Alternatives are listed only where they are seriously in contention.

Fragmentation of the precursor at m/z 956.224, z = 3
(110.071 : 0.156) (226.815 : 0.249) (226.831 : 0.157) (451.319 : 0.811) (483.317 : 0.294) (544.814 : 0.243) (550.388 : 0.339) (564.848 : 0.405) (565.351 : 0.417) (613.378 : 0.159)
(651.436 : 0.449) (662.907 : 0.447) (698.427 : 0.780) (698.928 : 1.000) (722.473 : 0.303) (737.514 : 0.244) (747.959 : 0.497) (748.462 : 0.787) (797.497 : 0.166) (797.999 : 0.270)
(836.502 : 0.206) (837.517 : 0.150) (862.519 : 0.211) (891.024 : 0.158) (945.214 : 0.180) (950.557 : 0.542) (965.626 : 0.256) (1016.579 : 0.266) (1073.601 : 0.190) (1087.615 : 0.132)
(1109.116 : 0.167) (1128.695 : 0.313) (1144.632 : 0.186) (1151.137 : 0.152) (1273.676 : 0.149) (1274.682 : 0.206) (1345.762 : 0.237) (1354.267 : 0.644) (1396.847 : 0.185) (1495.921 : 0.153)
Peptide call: [TMTpro]-K[TMTpro]VEYPVAVVEGHNNATVK[TMTpro]
ID confidence: 0.99
Intensity explained: 72%
Measured neutral mass: 2865.650 Da
Order not shown by the fragments: V2-E3
Ion assignments:
(110.071 : 0.156)[imm H] (226.815 : 0.249)[?] (226.831 : 0.157)[?] (451.319 : 0.811)[y1] (483.317 : 0.294)[b3++] (544.814 : 0.243)[?] (550.388 : 0.339)[y2] (564.848 : 0.405)[b4++] (565.351 : 0.417)[b4++ 13C] (613.378 : 0.159)[b5++]
(651.436 : 0.449)[y3] (662.907 : 0.447)[b6++] (698.427 : 0.780)[b7++] (698.928 : 1.000)[b7++ 13C] (722.473 : 0.303)[y4] (737.514 : 0.244)[b1] (747.959 : 0.497)[b8++] (748.462 : 0.787)[b8++ 13C] (797.497 : 0.166)[b9++] (797.999 : 0.270)[b9++ 13C]
(836.502 : 0.206)[?] (837.517 : 0.150)[?] (862.519 : 0.211)[?] (891.024 : 0.158)[?] (945.214 : 0.180)[?] (950.557 : 0.542)[y6] (965.626 : 0.256)[b3] (1016.579 : 0.266)[?] (1073.601 : 0.190)[?] (1087.615 : 0.132)[y7]
(1109.116 : 0.167)[?] (1128.695 : 0.313)[b4] (1144.632 : 0.186)[y8] (1151.137 : 0.152)[?] (1273.676 : 0.149)[y9] (1274.682 : 0.206)[y9 13C] (1345.762 : 0.237)[?] (1354.267 : 0.644)[?] (1396.847 : 0.185)[?] (1495.921 : 0.153)[?]

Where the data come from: Proteins were subjected to digestion with trypsin. Analysis was carried out on Orbitrap Fusion Lumos.